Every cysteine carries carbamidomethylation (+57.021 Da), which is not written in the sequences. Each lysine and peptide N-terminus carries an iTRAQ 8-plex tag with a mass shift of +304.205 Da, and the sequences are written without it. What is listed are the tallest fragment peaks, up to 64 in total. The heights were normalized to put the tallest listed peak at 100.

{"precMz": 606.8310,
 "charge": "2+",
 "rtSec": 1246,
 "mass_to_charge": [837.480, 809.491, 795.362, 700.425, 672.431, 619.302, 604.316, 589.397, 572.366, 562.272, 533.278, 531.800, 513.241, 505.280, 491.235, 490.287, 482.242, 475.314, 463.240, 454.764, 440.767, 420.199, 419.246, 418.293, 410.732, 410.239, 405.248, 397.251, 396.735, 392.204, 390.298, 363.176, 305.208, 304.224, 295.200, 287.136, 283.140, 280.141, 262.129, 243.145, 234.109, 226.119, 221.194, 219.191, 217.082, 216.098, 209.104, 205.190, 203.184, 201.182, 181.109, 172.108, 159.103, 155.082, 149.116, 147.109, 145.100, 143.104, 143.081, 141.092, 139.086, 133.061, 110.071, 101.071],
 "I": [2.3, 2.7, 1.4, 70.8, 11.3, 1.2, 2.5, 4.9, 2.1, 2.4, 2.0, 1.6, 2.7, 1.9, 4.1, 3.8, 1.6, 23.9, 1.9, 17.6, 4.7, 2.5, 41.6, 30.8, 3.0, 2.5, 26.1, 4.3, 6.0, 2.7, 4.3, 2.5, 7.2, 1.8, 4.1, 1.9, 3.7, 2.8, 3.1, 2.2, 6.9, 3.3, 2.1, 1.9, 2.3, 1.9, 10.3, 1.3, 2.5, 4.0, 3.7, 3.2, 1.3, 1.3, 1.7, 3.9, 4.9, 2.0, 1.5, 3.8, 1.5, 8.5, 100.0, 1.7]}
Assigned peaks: y1 = 133.06, y2 = 234.11, y5 = 513.24, y8 = 795.36, b1 = 418.29, b2 = 475.31, b3 = 572.37, b4 = 700.43, b5 = 837.48, b5^2 = 419.25, b6^2 = 454.76, b7^2 = 490.29, y2-H2O = 216.10, y2-NH3 = 217.08, y3-H2O = 287.14, b5-H2O^2 = 410.24, b5-NH3^2 = 410.73, b8-H2O^2 = 531.80, a1 = 390.30, a4 = 672.43, a5 = 809.49, internal AA = 143.08, internal GP = 155.08, internal HA-CO = 181.11, internal HA = 209.10, internal PQ = 226.12, internal HAA = 280.14, internal GPQ = 283.14, internal PQH = 363.18, internal GPQH = 420.20, imm. Q = 101.07, imm. H = 110.07, tag ion = 305.21
Assignment: IGPQHAATN, 99%
Formula: C45[13C]7H85N16[15N]O16 | Theoretical neutral mass: 1211.6565 Da | Precursor error: -7.5 ppm | Explained intensity: 77% | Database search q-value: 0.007 | Protein: RAB2A, member RAS onco family (RAB2A, I1W1N0) | Protein positions: 187-195

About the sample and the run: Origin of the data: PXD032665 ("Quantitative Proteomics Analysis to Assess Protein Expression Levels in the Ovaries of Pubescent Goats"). The sample analysed here came from Capra hircus. The sample: strain: Anhui white goat; material: ovary; itraq mix: prepubertal and pubertal ovaries. Enzymatic digestion was performed using trypsin. Spectra were acquired on Q Exactive HF.